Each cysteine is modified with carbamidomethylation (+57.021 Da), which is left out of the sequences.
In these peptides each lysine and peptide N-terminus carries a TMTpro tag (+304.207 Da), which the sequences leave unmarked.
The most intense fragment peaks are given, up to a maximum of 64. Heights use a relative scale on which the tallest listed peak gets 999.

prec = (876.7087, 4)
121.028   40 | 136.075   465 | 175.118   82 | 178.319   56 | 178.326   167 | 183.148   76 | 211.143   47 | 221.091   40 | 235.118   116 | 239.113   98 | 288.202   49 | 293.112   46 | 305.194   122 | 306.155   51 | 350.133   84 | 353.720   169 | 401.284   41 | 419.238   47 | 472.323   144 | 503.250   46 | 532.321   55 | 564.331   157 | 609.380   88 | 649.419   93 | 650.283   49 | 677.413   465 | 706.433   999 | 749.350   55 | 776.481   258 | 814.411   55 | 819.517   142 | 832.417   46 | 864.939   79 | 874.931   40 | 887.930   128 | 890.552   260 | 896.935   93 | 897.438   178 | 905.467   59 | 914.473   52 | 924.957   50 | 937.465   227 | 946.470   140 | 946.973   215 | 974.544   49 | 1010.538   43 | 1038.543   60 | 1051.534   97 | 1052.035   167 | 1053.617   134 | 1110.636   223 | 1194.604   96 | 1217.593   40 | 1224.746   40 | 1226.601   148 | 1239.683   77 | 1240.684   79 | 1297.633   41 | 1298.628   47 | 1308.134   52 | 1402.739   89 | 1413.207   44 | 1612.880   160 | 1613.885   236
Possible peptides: {"TTGIVM(+15.99)DSGDGVTHTVPIYEGYALPHAILR": "firm"}
Mods: oxidation on M6; Error: -1.0 ppm; Cleavages seen: 19 of 29; Residues whose order the peaks leave open: T1-G3, M6-D7, S8-D10, G11-T15, P17-I18
Fragment ions: 136.075 -> immonium Y, 175.118 -> y1, 183.148 -> int(PI-CO), 211.143 -> int(PI), 221.091 -> int(GY), 235.118 -> int(PH), 239.113 -> int(TH), 288.202 -> y2, 293.112 -> int(YE), 305.194 -> y5^2, 306.155 -> int(PHA), 350.133 -> int(YEG), 353.720 -> y6^2, 401.284 -> y3, 419.238 -> int(ALPH), 472.323 -> y4, 503.250 -> int(PIYE), 532.321 -> int(PHAIL), 564.331 -> b3, 609.380 -> y5, 649.419 -> a4, 677.413 -> b4, 706.433 -> y6, 776.481 -> b5, 819.517 -> y7, 887.930 -> b15-H2O^2, 890.552 -> y8, 896.935 -> b15^2, 897.438 -> b15^2 isotope, 937.465 -> b16-H2O^2, 946.470 -> b16^2, 946.973 -> b16^2 isotope, 974.544 -> b7-CH4SO, 1038.543 -> b7, 1051.534 -> b18^2, 1052.035 -> b18^2 isotope, 1053.617 -> y9, 1110.636 -> y10, 1239.683 -> y11, 1240.684 -> y11 isotope, 1297.633 -> b10, 1298.628 -> b22-H2O^2, 1402.739 -> y12, 1612.880 -> y14, 1613.885 -> y14 isotope

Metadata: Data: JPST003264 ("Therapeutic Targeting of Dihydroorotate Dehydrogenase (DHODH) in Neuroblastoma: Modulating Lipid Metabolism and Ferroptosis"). The sample derives from Homo sapiens. The study tests whether the multi-kinase inhibitor Regorafenib acts through DHODH inhibition in neuroblastoma. Proteomes of SK-N-BE(2)C cells treated with Regorafenib or DMSO were compared with DHODH shRNA knockdown and LacZ control cells, three biological replicates each. All samples were multiplexed in one TMTpro 18-plex set and fractionated. Enzyme used for proteolysis: trypsin. Which instrument and fragmentation? Orbitrap Fusion Lumos and HCD.